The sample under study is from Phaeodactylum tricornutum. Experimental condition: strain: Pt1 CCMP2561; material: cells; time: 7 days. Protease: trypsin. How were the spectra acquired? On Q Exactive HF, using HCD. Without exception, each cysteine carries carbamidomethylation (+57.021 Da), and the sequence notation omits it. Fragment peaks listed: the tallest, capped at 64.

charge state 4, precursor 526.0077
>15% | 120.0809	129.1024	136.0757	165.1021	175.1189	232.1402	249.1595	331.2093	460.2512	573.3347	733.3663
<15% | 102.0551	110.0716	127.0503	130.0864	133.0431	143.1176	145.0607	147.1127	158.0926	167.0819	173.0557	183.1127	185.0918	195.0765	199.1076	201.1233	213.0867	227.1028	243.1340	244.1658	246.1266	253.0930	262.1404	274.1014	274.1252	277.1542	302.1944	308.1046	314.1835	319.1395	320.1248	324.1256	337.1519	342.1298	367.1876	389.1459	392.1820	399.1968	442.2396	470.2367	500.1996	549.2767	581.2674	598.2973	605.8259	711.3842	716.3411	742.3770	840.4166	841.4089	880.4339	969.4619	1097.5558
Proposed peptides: {"LYDPETGDLKEEIQAHDK": "very strong, 99%"}
Chemical formula: C91H141N23O34 | Theoretical neutral mass: 2100.0011 Da | Mass error: +0.3 ppm | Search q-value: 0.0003 | Source protein: Serine-threonine kinase receptor-associated protein (PTTT1_LOCUS19441, A0A8J9SUN8) | Protein positions: 175-192 | Protein's organism: Phaeodactylum tricornutum | Observed mass: 2100.002 Da
Fragment annotation:
imm E	102.06
imm H	110.07
y_1-18	129.10
y_1-17	130.09
imm Y	136.08
y_1	147.11
a_2	249.16
y_2	262.14
int(TGD)	274.10
b_2	277.15
int(DPE)	342.13
b_3	392.18
y_3	399.20
y_4	470.24
int(PETGD)	500.20
y_9^2	549.28
y_5-17	581.27
y_5	598.30
y_10^2	605.83
y_6	711.38
y_13-18^2	733.37
y_13^2	742.38
y_7	840.42
y_8	969.46
y_9	1097.56
Apparently also in the isolation window: GDFCIEVGR, 2+, precursor 526.75. Ions: b_2 173.06, y_1 175.12, y_2 232.14, b_3 320.12, y_3 331.21, y_4 460.25, y_5 573.33, y_7 880.43